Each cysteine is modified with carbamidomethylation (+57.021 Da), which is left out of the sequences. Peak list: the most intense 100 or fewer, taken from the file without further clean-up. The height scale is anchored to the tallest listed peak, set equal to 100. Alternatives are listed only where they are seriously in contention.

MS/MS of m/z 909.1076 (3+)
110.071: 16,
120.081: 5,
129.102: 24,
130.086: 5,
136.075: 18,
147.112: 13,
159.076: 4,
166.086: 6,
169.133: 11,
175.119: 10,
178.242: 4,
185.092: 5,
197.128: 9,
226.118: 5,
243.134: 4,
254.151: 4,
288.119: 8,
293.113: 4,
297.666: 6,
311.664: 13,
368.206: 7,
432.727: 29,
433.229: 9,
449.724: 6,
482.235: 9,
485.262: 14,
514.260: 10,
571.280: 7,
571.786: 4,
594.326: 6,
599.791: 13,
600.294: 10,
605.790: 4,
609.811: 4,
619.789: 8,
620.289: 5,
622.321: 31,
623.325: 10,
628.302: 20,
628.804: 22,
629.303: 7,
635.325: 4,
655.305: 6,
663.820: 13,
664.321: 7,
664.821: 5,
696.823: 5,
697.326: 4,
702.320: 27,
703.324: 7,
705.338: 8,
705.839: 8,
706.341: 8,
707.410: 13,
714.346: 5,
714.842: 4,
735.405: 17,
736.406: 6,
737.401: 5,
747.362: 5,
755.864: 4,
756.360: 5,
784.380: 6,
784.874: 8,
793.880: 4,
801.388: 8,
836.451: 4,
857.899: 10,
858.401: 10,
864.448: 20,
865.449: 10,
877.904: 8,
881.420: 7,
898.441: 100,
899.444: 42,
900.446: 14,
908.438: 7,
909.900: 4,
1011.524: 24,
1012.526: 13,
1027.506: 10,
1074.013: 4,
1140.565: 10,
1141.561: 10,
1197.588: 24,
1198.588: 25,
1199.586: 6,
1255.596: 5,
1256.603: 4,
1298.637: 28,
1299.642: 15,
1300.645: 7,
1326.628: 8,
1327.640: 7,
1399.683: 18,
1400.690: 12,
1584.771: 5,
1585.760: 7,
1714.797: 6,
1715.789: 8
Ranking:
1) RWAAHIEYNGGATTGELPVGYYGSR, firm
Modified residues: none
Elemental formula: C122H177N35O37
Calculated monoisotopic mass: 2724.3045 Da
Share of listed intensity explained: 87%
Backbone bonds with an ion: 18 of 24
Residues the ladder does not order: R1-A4, G20-Y21, Y22-S24
Fragment assignments: imm H = 110.071 | imm Y = 136.075 | internal TG = 159.076 | internal PV-CO = 169.133 | y1 = 175.119 | internal PV = 197.128 | b4++ = 243.134 | internal PVG = 254.151 | internal TGE = 288.119 | internal EY = 293.113 | b5++ = 311.664 | b6++ = 368.206 | b7++ = 432.727 | b7++ isotope = 433.229 | y8++ = 449.724 | y4 = 482.235 | b4 = 485.262 | b8++ = 514.260 | b9++ = 571.280 | b9++ isotope = 571.786 | a5 = 594.326 | b10++ = 599.791 | b10++ isotope = 600.294 | b11-NH3++ = 619.789 | b11-NH3++ isotope = 620.289 | b5 = 622.321 | b5 isotope = 623.325 | b11++ = 628.302 | b11++ isotope = 628.804 | b11++ 2nd isotope = 629.303 | b12-NH3++ = 655.305 | b12++ = 663.820 | b12++ isotope = 664.321 | b12++ 2nd isotope = 664.821 | y6 = 702.320 | y6 isotope = 703.324 | b13-H2O++ = 705.338 | b13-H2O++ isotope = 705.839 | b13-H2O++ 2nd isotope = 706.341 | a6 = 707.410 | b13++ = 714.346 | b13++ isotope = 714.842 | b6 = 735.405 | b6 isotope = 736.406 | b14-H2O++ = 755.864 | b14-NH3++ = 756.360 | b15-H2O++ = 784.380 | y7 = 801.388 | a7 = 836.451 | b16++ = 857.899 | b16++ isotope = 858.401 | b7 = 864.448 | b7 isotope = 865.449 | y8-NH3 = 881.420 | y8 = 898.441 | y8 isotope = 899.444 | y8 2nd isotope = 900.446 | y9 = 1011.524 | y9 isotope = 1012.526 | b8 = 1027.506 | y10 = 1140.565 | y10 isotope = 1141.561 | y11 = 1197.588 | y11 isotope = 1198.588 | y11 2nd isotope = 1199.586 | b11 = 1255.596 | b11 isotope = 1256.603 | y12 = 1298.637 | y12 isotope = 1299.642 | y12 2nd isotope = 1300.645 | b12 = 1326.628 | b12 isotope = 1327.640 | y13 = 1399.683 | y13 isotope = 1400.690 | y16 = 1584.771 | b15 = 1585.760 | b16 = 1714.797 | b16 isotope = 1715.789

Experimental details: The sample material stems from Prevotella intermedia ATCC 25611 = DSM 20706. Proteolysis: trypsin. Which instrument? Orbitrap Fusion Lumos.